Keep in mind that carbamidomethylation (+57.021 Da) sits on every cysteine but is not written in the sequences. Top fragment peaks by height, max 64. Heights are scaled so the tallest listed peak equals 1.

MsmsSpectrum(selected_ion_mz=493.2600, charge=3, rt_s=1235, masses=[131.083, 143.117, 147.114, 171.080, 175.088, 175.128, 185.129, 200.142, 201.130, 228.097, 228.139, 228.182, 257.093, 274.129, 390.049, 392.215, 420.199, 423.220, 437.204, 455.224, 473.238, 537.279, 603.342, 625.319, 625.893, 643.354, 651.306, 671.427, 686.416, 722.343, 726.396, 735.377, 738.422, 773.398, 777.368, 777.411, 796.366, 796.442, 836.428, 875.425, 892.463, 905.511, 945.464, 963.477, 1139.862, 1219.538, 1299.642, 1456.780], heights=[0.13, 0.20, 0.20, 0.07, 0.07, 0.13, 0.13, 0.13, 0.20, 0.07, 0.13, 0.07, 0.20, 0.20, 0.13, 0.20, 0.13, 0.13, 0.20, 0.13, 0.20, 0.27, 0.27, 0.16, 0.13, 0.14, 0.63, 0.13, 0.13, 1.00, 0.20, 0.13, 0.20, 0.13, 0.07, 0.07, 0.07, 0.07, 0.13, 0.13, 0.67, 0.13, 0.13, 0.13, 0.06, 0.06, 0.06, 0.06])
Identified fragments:
143.117 → a2
147.114 → y1
185.129 → int. LA
423.220 → y3
455.224 → b5-H2O
473.238 → b5
625.319 → b7-H2O
651.306 → y5
722.343 → y6
738.422 → b8-H2O
875.425 → y8-NH3
892.463 → y8
Peptide: LGSQSLGLANNFEK [probable, 90%]
PTMs: none | Elemental formula: C64H104N18O22 | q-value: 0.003 | Observed mass: 1476.758 Da | Residues the ladder does not order: L1-S5, G7-L8, F12-E13

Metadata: Conditions of this sample: organism: Schwanniomyces etchellsii; strain: CECT 11406; material: yeast cells. Proteins were cut into peptides with trypsin. The mass spectrometer used for acquisition was TripleTOF 6600+.